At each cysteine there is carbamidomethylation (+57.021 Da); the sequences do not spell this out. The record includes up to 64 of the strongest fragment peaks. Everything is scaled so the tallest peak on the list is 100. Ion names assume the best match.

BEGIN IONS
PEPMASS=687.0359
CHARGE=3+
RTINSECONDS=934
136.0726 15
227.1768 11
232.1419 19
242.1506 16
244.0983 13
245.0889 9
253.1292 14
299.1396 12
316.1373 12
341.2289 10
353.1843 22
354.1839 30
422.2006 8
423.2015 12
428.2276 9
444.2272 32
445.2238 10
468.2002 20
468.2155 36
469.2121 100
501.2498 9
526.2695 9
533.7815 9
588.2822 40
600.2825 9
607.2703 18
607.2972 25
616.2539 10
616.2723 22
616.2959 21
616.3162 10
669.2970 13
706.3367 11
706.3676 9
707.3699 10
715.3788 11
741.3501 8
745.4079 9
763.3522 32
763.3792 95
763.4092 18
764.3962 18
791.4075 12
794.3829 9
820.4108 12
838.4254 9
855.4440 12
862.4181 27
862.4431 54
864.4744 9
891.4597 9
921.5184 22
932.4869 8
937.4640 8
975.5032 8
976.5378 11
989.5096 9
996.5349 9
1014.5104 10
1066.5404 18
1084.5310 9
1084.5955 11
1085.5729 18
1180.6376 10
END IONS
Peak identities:
- y2, 232.1419
- y4, 444.2272
- y5, 607.2972
- y6, 706.3676
- y7, 763.3792
- y8, 862.4431
- b2, 227.1768
- b8-17, 838.4254
- b11-18, 1066.5404
- b12-17, 1180.6376
First choice: IINVSDNVGTAIVGVYPDGR (probable)
Theoretical neutral mass: 2058.0746 Da | Precursor mass error: +5.5 ppm | Share of listed intensity explained: 25% | Bond coverage: 7 of 19 | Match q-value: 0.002 | From protein: Proteasome subunit alpha type (A0A0K0E0A8) | Order not fixed by the main ion series: N3-I12, P17-D18, G19-R20

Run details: The analysed material came from Strongyloides stercoralis. Sample details: material: infective third-stage larvae (iL3); time: 3 days agar plate culture; extract: RapiGest SF in TEAB lysate, tryptic digest. Peptides were produced with trypsin as the protease. The spectra were recorded on TripleTOF 5600.